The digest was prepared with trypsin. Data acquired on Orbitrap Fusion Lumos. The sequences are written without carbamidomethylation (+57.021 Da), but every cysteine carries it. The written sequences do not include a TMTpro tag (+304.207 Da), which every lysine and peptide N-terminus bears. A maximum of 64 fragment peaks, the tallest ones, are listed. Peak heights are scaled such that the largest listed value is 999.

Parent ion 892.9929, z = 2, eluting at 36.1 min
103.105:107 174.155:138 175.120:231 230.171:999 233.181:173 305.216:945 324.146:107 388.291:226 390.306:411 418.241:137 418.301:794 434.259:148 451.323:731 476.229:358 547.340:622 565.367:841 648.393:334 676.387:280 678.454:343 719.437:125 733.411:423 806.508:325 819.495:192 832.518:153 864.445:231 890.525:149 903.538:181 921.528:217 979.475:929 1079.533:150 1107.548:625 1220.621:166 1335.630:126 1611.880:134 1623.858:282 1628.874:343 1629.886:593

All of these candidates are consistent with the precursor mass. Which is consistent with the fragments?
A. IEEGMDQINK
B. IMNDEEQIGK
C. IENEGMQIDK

IEEGMDQINK, labeled A.

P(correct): 99%
Interpreted peaks: whole tag 305.216, a1 390.306, b1 418.301, y1 451.323, b2 547.340, y2 565.367, a3 648.393, b3 676.387, y3 678.454, b4 733.411, y4 806.508, b5 864.445, y5-18 903.538, y5 921.528, b6 979.475, b7 1107.548, b8 1220.621